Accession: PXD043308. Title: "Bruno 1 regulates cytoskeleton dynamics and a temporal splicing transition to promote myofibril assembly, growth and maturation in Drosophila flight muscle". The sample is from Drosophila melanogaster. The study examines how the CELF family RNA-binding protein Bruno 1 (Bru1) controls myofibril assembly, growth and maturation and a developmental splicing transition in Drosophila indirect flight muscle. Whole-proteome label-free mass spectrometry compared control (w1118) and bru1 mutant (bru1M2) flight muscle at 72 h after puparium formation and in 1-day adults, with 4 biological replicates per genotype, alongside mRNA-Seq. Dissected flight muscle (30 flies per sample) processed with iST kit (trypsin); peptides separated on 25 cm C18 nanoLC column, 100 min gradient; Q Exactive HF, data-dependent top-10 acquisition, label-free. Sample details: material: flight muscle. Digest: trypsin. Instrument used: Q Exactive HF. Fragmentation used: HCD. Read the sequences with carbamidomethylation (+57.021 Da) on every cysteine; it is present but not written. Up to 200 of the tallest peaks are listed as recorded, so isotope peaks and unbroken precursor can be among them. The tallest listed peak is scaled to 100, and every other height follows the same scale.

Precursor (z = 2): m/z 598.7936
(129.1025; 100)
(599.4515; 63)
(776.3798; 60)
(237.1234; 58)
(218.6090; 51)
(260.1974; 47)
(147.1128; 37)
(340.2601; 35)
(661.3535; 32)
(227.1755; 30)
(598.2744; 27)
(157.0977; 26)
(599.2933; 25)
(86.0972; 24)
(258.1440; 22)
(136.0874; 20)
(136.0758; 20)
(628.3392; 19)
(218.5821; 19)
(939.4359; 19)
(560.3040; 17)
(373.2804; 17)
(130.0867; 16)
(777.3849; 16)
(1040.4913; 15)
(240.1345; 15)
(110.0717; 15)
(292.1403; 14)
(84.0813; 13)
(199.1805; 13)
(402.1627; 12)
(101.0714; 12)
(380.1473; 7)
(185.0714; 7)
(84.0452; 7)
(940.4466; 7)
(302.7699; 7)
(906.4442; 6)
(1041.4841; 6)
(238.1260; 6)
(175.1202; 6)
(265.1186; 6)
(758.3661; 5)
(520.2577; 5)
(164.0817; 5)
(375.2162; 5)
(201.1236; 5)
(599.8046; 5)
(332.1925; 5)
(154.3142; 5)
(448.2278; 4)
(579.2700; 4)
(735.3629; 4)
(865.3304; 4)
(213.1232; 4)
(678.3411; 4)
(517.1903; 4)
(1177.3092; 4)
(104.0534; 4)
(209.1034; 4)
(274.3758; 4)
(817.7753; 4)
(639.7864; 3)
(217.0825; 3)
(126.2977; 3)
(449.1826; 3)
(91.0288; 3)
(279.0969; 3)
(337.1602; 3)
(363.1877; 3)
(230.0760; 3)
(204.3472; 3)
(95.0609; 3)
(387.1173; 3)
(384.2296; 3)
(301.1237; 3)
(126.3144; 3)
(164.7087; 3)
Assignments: 129.1025 -> a2, 776.3798 -> y8, 237.1234 -> internal TY-CO, 260.1974 -> y2, 147.1128 -> y1, 661.3535 -> y7, 157.0977 -> b2, 86.0972 -> Imm-L/I, 258.1440 -> b3, 136.0758 -> Imm-Y, 939.4359 -> y9, 560.3040 -> y6, 130.0867 -> y1-NH3, 777.3849 -> y8 13C, 1040.4913 -> y10, 240.1345 -> b3-H2O, 84.0813 -> Imm-K-NH3, 380.1473 -> internal TYD, 940.4466 -> y9 13C, 238.1260 -> internal TY-CO 13C, 265.1186 -> internal TY, 758.3661 -> y8-H2O, 201.1236 -> internal VT, 217.0825 -> internal DT, 279.0969 -> internal YD
Assignment: GVTYDTGGADIK (prob. 0.99)
PTMs: none
Theoretical neutral mass: 1195.5721 Da
Error: +0.5 ppm
Bond coverage: 7 of 11
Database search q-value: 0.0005
Protein match: Dipeptidase B, isoform A (Dip-B, Q9VFQ9)
Position in protein: 257-268
Taxon: Drosophila melanogaster